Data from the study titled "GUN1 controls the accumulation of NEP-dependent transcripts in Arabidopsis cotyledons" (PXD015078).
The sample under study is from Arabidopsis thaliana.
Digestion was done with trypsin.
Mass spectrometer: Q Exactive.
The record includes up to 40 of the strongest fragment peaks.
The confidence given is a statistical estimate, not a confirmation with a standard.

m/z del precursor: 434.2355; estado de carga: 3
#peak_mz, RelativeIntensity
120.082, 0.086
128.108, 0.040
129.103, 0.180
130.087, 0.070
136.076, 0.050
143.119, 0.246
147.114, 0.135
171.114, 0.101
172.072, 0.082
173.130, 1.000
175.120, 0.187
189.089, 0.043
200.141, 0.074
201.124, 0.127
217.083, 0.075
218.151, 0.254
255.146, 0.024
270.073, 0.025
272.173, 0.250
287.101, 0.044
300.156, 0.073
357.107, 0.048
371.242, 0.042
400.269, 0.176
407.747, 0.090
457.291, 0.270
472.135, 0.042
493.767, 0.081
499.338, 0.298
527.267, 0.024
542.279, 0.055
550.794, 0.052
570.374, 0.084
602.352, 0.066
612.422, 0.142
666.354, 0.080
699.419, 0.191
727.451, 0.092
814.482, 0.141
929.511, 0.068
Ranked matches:
1. SLNGDSDIVKPR (almost certain, 99%)
Monoisotopic mass: 1299.6783 Da; Precursor mass error: +4.9 ppm; Backbone bonds with an ion: 10 of 11; Observed mass: 1299.685 Da; Order not shown by the fragments: S1-L2
Peak assignments: NG internal = 172.07, a2 = 173.13, y1 = 175.12, b2 = 201.12, y2-NH3 = 255.15, y2 = 272.17, NGD internal = 287.10, y3 = 400.27, y7^2 = 407.75, y9^2 = 493.77, y4 = 499.34, y10-NH3^2 = 542.28, y10^2 = 550.79, y5 = 612.42, y6 = 727.45, y7 = 814.48, y8 = 929.51